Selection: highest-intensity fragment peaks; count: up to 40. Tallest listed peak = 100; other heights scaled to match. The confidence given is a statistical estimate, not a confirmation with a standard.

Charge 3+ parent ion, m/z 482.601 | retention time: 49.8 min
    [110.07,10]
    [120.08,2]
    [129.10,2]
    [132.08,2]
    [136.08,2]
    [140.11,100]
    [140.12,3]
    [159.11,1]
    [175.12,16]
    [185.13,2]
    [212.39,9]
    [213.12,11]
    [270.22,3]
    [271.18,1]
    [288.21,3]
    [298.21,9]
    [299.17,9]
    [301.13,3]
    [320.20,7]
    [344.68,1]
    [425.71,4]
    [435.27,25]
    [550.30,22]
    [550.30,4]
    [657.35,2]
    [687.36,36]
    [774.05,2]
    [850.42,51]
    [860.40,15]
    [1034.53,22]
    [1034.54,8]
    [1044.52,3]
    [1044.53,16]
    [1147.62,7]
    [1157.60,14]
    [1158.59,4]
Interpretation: NK(prop)LK(prop)YHDFLR
Conf.: 90%
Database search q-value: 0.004
Observed mass: 1444.781 Da
Residues whose order the peaks leave open: N1-K2
Labelled peaks: immonium H 110.07, immonium F 120.08, immonium Y 136.08, y1 175.12, internal K(prop)L-CO 270.22, a2 271.18, y2 288.21, internal K(prop)L 298.21, b2 299.17, internal YH 301.13, y6²⁺ 425.71, y3 435.27, y4 550.30, y5 687.36, y6 850.42, y7 1034.54, y8 1147.62, b8 1158.59

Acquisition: Derived from Saccharomyces cerevisiae. Cleaved with trypsin. MS instrument: Q Exactive HF.